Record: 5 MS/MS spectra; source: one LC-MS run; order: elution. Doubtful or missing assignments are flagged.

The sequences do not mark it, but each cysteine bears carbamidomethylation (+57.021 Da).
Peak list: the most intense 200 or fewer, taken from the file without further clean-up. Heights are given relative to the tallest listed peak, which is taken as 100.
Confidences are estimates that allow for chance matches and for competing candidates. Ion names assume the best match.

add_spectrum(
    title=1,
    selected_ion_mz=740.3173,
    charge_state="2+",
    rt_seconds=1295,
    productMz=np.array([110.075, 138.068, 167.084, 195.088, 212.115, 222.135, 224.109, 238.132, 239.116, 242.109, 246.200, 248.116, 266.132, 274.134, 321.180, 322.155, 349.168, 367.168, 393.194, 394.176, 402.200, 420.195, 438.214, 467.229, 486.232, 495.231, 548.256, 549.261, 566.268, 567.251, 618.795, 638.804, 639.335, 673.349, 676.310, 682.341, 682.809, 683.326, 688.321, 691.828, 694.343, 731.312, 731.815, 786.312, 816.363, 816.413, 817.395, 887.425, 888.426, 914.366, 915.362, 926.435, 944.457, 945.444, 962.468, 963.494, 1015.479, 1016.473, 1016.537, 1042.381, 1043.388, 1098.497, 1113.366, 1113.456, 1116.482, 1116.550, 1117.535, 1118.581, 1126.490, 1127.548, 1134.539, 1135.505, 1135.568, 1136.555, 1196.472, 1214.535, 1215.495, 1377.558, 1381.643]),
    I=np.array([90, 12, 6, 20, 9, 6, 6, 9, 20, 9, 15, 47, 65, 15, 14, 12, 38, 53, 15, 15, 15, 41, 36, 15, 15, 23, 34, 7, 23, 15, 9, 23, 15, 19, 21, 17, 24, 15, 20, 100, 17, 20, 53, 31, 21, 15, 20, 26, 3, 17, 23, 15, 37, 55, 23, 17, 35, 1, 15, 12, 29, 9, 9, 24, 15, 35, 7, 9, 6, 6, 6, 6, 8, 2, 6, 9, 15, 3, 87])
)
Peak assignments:
786.312  y(8)
914.366  y(10) +GA
1113.456  y(13) +AGA
1214.535  y(14) +T
367.168  b(4)
438.214  b(5) +A
495.231  b(6) +G
566.268  b(7) +A
1136.555  b(14)
887.425  y(11)-H3PO4
944.457  y(12)-H3PO4
1015.479  y(13)-H3PO4
1116.550  y(14)-H3PO4
248.116  b(3)-H2O
349.168  b(4)-H2O
420.195  b(5)-H2O
548.256  b(7)-H2O
676.310  b(9)-H2O
638.804  b(16)-H3PO4^2
238.132  a(3)
731.312  precursor-H2O^2
731.815  precursor-NH3^2
549.261  b(7)-H2O isotope
888.426  y(11)-H3PO4 isotope
1016.473  y(13)-H3PO4 isotope
Best candidate: AGHTAGAGAGAGTRAS(+79.97)S
Confidence: 0.70
Not ruled out: AGHTAGAGAGAGTRASS(+79.97), probability 0.15; AGHTAGAGAGAGT(+79.97)RASS, probability 0.10
The fragments leave the site open.

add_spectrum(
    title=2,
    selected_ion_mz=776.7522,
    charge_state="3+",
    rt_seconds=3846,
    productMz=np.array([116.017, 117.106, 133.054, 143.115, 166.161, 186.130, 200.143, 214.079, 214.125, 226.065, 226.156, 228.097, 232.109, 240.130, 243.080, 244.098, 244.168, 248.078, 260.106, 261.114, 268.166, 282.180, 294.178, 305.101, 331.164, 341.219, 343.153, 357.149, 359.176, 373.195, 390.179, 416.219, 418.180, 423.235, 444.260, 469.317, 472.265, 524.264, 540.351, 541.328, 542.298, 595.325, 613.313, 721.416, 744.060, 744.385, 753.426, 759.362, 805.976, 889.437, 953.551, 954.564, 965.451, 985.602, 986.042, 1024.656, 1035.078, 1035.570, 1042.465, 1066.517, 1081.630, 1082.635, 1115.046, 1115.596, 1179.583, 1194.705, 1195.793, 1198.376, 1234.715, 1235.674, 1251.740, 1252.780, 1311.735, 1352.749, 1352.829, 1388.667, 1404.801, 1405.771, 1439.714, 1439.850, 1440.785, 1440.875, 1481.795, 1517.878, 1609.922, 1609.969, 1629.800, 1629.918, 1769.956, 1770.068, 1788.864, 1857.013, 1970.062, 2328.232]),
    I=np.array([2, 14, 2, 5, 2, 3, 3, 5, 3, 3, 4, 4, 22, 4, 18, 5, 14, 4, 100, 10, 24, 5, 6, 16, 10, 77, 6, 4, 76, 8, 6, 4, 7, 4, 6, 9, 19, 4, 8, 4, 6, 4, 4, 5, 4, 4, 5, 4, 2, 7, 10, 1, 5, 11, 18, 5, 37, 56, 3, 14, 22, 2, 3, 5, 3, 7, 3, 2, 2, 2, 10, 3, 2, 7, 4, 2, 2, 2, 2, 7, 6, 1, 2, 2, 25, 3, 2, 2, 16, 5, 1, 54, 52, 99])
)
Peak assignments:
244.168  y(2) +PK
341.219  y(3) +P
469.317  y(4) +K
540.351  y(5) +A
1081.630  y(11)
541.328  y(11)^2
1194.705  y(12) +L
1251.740  y(13) +G
1439.850  y(15) +ST
1609.922  y(17) +GI
1769.956  y(18) +C
1857.013  y(19) +S
1970.062  y(20) +L
1035.078  y(21)^2 +V
260.106  b(2) +VC
359.176  b(3) +V
472.265  b(4) +L
889.437  b(8)
226.156  y(2)-H2O
1234.715  y(13)-NH3
232.109  a(2)
418.180  internal-LSCG
1082.635  y(11) isotope
Best candidate: VCVLSCGISTGLGASINVAKPPK
Confidence: 0.99
Modified residues: only the fixed ones; Calculated mass: 2327.2341 Da; Bond coverage: 13 of 22

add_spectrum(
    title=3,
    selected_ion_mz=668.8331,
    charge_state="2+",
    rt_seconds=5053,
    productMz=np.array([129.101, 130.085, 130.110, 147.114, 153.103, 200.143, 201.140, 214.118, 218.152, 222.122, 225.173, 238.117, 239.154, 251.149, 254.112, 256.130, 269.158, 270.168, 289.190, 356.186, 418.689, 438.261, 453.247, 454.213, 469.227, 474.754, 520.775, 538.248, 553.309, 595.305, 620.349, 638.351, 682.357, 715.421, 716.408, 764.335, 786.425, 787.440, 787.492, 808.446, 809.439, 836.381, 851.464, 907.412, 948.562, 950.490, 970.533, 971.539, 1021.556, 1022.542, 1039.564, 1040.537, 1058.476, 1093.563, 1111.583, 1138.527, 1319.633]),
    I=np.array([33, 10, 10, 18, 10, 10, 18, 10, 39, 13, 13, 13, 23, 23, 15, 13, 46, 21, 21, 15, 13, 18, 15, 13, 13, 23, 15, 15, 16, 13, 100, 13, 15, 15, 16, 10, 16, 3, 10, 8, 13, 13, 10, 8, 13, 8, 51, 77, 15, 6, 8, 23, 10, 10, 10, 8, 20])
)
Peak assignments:
147.114  y(1) +K
218.152  y(2) +A
289.190  y(3) +A
715.421  y(9)
970.533  y(12) +PSA
200.143  b(2) +KA
764.335  b(8)
130.085  y(1)-NH3
1039.564  y(13)-H3PO4
269.158  b(3)-H3PO4
453.247  b(5)-H3PO4
808.446  b(10)-H3PO4
950.490  b(12)-H3PO4
1021.556  b(13)-H3PO4
214.118  internal-AAA
256.130  internal-PSA
Best candidate: KAS(+79.97)PSAAAAAAAAAK
Confidence: 0.98
Modified residues: phosphorylation on S3; Calculated mass: 1335.6548 Da; Bond coverage: 7 of 14

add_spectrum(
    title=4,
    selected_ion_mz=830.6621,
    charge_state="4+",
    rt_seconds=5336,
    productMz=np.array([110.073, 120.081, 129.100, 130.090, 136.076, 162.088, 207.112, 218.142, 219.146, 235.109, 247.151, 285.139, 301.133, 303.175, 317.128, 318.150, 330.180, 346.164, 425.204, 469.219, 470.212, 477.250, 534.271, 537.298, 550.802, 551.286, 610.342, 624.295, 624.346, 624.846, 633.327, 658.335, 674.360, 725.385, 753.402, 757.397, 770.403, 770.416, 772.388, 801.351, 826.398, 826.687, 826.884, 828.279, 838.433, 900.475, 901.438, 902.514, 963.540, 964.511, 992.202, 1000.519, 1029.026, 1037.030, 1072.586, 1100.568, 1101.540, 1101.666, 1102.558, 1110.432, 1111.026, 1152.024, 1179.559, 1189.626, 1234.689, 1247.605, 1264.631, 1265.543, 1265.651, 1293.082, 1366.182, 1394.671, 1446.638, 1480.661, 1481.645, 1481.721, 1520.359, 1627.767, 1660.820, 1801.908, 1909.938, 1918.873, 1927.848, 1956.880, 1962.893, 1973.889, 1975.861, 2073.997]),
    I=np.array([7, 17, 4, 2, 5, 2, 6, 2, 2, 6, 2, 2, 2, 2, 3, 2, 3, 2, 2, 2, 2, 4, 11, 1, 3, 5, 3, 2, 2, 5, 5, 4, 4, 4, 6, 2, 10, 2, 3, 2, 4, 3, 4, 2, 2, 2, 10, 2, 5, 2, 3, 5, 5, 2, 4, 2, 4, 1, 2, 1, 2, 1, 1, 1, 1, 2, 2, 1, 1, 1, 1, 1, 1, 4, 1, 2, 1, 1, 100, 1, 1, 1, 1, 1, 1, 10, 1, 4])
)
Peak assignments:
477.250  y(4)
534.271  y(5) +G
633.327  y(6) +V
770.403  y(7) +H
901.438  y(8) +M
1000.519  y(9) +V
1101.540  y(10) +T
551.286  y(10)^2
1264.631  y(11) +Y
1627.767  y(14) +FSE
1973.889  y(18)
235.109  b(2) +FS
963.540  b(9)
1100.568  b(10) +H
550.802  b(10)^2
624.346  b(11)^2 +F
1247.605  y(11)-NH3
624.295  y(11)-NH3^2
1956.880  y(18)-NH3
330.180  b(3)-H2O
838.433  b(16)-NH3^2
1909.938  b(18)-NH3
207.112  a(2)
826.398  precursor-NH3^4
317.128  internal-VGC
658.335  internal-PIYHF
110.073  imm H
120.081  imm F
136.076  imm Y
Best candidate: FSIGGKPIYHFVGTSTFSEYTVMHVGCVAK
Confidence: 0.90
Modified residues: only the fixed ones; Calculated mass: 3318.6206 Da; Bond coverage: 14 of 29

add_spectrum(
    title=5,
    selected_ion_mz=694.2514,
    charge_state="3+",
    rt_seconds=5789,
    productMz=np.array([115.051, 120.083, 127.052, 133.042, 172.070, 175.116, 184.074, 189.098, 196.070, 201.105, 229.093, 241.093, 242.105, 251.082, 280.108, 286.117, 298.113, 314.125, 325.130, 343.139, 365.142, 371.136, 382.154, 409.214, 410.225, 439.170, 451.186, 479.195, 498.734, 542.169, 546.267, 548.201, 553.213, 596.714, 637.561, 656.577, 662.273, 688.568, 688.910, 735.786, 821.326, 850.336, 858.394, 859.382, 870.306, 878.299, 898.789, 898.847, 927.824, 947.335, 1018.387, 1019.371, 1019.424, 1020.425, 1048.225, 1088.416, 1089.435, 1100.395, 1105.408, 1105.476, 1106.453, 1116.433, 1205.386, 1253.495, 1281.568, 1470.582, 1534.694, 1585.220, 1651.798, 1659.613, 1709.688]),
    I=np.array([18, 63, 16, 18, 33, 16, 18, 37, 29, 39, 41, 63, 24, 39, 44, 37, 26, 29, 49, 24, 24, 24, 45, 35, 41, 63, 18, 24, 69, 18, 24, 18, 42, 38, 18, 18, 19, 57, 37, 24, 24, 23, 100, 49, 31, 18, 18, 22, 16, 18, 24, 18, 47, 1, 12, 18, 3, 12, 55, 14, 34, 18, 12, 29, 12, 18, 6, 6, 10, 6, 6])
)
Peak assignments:
175.116  y(1) +R
409.214  y(3) +FS
546.267  y(4) +H
115.051  b(2) +GG
172.070  b(3) +G
229.093  b(4) +G
286.117  b(5) +G
343.139  b(6) +G
858.394  y(8)-H3PO4
325.130  b(6)-H2O
382.154  b(7)-H2O
439.170  b(8)-H2O
553.213  b(10)-H2O
947.335  b(13)-H2O
688.568  precursor-NH3^3
120.083  imm F
133.042  imm C(cam)
Best candidate: GGGGGGGGGGCFSCGES(+79.97)GHFSR
Confidence: 0.85
Modified residues: phosphorylation on S17; Calculated mass: 2079.7313 Da; Bond coverage: 8 of 21

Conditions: Conditions of this sample: organism: Hordeum vulgare; material: seed embryo; extract: phosphopeptide enrichment (HAMMOC). Proteins were cut into peptides with trypsin. Spectrometer: TripleTOF 5600.